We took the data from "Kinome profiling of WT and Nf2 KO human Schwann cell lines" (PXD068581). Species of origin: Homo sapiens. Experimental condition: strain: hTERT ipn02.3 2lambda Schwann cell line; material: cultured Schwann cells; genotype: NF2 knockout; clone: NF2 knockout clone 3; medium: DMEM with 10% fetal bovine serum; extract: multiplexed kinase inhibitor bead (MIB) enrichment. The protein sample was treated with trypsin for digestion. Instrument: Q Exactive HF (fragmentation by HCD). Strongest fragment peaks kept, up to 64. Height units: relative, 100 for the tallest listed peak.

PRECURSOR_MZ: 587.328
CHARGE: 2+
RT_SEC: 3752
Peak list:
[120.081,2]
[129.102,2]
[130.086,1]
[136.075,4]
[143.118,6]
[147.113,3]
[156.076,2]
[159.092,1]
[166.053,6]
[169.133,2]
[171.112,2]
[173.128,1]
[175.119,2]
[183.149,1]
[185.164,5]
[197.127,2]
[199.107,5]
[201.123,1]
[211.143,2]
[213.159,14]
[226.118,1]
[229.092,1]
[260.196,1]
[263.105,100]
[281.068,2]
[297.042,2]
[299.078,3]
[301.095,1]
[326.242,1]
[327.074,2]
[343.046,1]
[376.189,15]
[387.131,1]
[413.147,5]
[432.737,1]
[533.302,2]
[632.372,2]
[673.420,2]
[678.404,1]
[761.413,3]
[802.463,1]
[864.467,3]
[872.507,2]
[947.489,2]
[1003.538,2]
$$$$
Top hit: GLSNESVNLLK
Conf.: 0.90
PTMs: none | Elemental formula: C50H88N14O18 | Intensity explained: 9% | Cleavages seen: 5 of 10 | From protein: eIF-2-alpha kinase GCN2 (EIF2AK4, Q9P2K8) | Location: 97-107 | Taxon: Homo sapiens | Precursor neutral mass: 1172.641 Da
Fragment matches: 129.102 y1-18 | 130.086 y1-17 | 143.118 a2 | 147.113 y1 | 171.112 b2 | 260.196 y2 | 673.420 y6 | 802.463 y7 | 1003.538 y9
Probable co-eluting peptide: NNWEVSALSR, charge 2, m/z 588.29; its peaks: 175.119 y1 | 229.092 b2 | 533.302 y5 | 632.372 y6 | 761.413 y7 | 947.489 y8